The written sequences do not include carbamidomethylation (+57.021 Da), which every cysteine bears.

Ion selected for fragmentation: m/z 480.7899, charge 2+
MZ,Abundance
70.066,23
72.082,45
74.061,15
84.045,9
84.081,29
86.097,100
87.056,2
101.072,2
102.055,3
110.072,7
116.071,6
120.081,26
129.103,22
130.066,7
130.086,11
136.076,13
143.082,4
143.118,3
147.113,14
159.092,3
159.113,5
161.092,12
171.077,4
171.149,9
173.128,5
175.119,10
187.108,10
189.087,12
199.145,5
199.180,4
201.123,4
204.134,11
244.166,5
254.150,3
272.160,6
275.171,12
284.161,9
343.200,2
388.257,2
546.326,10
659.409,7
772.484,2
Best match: TSLLSALAGK
Certainty: 99%
Mass error: +0.1 ppm
Intensity explained: 61%
Bond coverage: 7 of 9
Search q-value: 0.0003
Measured neutral mass: 959.565 Da
Stretches of unproven order: T1-S2, S5-A6
Fragment annotation:
- 74.061: a1
- 84.081: immonium K-17
- 86.097: immonium L/I
- 129.103: y1-18
- 130.086: y1-17
- 147.113: y1
- 161.092: a2
- 171.077: b2-18
- 173.128: SL-28 internal
- 187.108: y2-17
- 189.087: b2
- 201.123: SL internal
- 204.134: y2
- 254.150: LSA-18 internal
- 272.160: LSA internal
- 275.171: y3
- 284.161: b3-18
- 343.200: SALA internal
- 388.257: y4
- 546.326: y6
- 659.409: y7

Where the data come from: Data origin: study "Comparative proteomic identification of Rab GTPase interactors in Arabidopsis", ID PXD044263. Organism(s): Arabidopsis thaliana. Sample details: strain: Col-0; material: roots; treatment: naphthyl acetic acid; dose: 5 µM; time: 3 days after treatment (17 days growth); medium: 0.3x Murashige and Skoog, 1% sucrose, liquid; extract: anti-GFP co-immunoprecipitation of crosslinked microsomes. Digestion of the proteins employed trypsin. Source instrument: Q Exactive.